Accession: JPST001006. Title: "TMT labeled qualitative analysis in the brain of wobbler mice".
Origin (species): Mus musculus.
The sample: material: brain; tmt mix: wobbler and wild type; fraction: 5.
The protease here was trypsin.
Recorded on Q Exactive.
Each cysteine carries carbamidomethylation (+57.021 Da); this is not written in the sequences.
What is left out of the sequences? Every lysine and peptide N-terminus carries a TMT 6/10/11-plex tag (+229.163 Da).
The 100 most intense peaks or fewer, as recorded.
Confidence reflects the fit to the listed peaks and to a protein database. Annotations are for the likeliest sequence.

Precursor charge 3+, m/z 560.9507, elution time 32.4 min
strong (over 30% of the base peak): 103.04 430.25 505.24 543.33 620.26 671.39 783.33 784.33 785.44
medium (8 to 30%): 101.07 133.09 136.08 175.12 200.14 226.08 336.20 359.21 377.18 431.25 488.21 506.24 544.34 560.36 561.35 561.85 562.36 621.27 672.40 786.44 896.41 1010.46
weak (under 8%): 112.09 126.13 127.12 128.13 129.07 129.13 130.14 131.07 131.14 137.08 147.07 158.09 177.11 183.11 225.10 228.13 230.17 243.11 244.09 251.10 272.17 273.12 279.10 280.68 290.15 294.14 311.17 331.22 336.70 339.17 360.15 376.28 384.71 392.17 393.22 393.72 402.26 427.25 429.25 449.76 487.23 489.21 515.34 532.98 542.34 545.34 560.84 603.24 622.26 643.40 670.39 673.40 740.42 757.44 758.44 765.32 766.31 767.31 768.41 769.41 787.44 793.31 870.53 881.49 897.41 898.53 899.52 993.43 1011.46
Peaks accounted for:
175.12	y_1
290.15	y_2
377.18	y_3
505.24	y_4
620.26	y_5
783.33	y_6
392.17	y_6²⁺
896.41	y_7
1010.46	y_8
359.21	b_1
430.25	b_2
543.33	b_3
671.39	b_4
785.44	b_5
898.53	b_6
158.09	y_1-NH3
273.12	y_2-NH3
360.15	y_3-NH3
487.23	y_4-H2O
488.21	y_4-NH3
603.24	y_5-NH3
765.32	y_6-H2O
766.31	y_6-NH3
993.43	y_8-NH3
768.41	b_5-NH3
881.49	b_6-NH3
331.22	a_1
402.26	a_2
515.34	a_3
643.40	a_4
757.44	a_5
870.53	a_6
200.14	int NI-CO
228.13	int NI
243.11	int QN
244.09	int DQ
251.10	int YD-CO
279.10	int YD
101.07	immonium Q
112.09	immonium R-NH3
136.08	immonium Y
230.17	tag ion
126.13	reporter ion
127.12	reporter ion
128.13	reporter ion
129.13	reporter ion
130.14	reporter ion
131.14	reporter ion
137.08	immonium Y iso1
431.25	b_2 iso1
489.21	y_4-NH3 iso1
506.24	y_4 iso1
544.34	b_3 iso1
545.34	b_3 iso2
621.27	y_5 iso1
672.40	b_4 iso1
673.40	b_4 iso2
758.44	a_5 iso1
767.31	y_6-NH3 iso1
769.41	b_5-NH3 iso1
784.33	y_6 iso1
786.44	b_5 iso1
787.44	b_5 iso2
897.41	y_7 iso1
899.52	b_6 iso1
1011.46	y_8 iso1
Peptide call: EALQNIYDQSDR
Reliability: 99%
Modified residues: only the fixed ones; Elemental formula: C68[13C]4H114N19[15N]O26; Explained intensity: 79%; Bond coverage: 11 of 11; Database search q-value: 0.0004; From protein: Dihydropyrimidinase-related protein 2 (Dpysl2, A0AAQ4VMY7); Position in protein: 106-117; Taxon: Mus musculus; Residues the ladder does not order: none